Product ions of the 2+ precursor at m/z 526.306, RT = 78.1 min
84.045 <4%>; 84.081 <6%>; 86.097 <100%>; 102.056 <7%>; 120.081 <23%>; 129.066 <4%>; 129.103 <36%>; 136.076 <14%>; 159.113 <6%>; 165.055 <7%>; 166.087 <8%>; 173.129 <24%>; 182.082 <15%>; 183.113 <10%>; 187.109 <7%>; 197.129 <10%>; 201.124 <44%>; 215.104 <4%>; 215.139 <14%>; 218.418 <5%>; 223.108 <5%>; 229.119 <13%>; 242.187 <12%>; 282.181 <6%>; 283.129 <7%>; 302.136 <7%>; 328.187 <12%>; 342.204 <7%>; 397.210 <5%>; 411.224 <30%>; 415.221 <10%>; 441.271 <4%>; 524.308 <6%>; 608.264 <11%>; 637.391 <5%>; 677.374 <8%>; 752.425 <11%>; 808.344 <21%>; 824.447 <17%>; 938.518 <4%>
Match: LSVDLIKTY, probability 99%
Modified residues: none
Formula: C49H82N10O15
Calculated monoisotopic mass: 1050.5961 Da
Bonds covered: 8 of 8
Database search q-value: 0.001
Measured neutral mass: 1050.597 Da
Order not shown by the fragments: none
Explained peaks:
- 86.097: immonium L/I
- 201.124: b(2)
- 411.224: y(3)
- 173.129: a(2)
- 182.082: y(1)
- 136.076: immonium Y
- 229.119: internal DL
- 242.187: internal IK
- 328.187: internal VDL
- 752.425: y(6)
- 183.113: b(2)-18
- 415.221: b(4)
- 302.136: internal SVD
- 342.204: internal DLI
- 187.109: internal SV
- 283.129: y(2)
- 282.181: b(3)-18
- 84.081: immonium K-17
- 159.113: internal SV-28
- 524.308: y(4)
- 637.391: y(5)
- 397.210: b(4)-18
- 938.518: y(8)
- 215.104: internal VD
- 441.271: internal VDLI

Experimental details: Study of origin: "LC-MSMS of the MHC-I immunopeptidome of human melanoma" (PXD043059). The material is from Homo sapiens. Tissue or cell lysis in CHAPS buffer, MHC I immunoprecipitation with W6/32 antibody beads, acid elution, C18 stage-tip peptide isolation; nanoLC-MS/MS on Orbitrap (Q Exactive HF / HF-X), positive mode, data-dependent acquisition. Sample details: extract: MHC class I immunoprecipitated peptides. Undigested sample; no protease applied.